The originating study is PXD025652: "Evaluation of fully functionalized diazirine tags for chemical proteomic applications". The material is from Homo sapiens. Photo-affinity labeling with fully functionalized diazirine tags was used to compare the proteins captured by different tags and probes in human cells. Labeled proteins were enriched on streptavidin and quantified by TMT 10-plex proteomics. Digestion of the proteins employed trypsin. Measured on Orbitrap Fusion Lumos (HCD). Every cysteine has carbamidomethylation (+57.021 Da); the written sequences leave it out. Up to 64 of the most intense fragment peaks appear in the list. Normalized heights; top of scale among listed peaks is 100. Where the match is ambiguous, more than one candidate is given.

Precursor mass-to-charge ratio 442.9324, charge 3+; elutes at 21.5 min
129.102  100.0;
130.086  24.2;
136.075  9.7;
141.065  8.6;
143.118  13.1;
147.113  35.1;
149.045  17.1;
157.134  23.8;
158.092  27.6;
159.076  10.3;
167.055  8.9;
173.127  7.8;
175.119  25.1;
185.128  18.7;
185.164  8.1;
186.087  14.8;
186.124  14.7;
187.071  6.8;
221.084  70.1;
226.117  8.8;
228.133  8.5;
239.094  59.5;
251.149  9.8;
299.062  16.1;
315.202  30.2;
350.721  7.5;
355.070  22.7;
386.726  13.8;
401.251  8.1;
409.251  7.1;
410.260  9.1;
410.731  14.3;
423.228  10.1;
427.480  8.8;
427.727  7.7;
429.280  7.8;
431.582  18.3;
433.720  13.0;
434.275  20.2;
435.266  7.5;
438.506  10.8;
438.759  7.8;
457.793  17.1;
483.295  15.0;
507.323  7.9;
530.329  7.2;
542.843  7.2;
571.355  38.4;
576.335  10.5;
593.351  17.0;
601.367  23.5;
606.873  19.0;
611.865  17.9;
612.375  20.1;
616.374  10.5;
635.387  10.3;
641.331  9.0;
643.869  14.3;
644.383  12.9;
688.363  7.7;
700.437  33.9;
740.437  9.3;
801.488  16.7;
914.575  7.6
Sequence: NAGAVIGKGGKNIK (confidence 0.99)
Theoretical neutral mass: 1325.7779 Da; Precursor error: -1.9 ppm; Share of listed intensity explained: 31%; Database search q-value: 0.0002; Precursor neutral mass: 1325.775 Da; Residues whose order the peaks leave open: G7-K8, G9-I13
Identified fragments: {"y1": 147.113, "y6": 616.374, "y8": 801.488, "y8^2": 401.251, "y9": 914.575, "y9^2": 457.793, "y10^2": 507.323, "y11^2": 542.843, "y12^2": 571.355, "y13^2": 606.873, "b2": 186.087, "y1-H2O": 129.102, "y1-NH3": 130.086, "a2": 158.092, "internal-GAV": 228.133}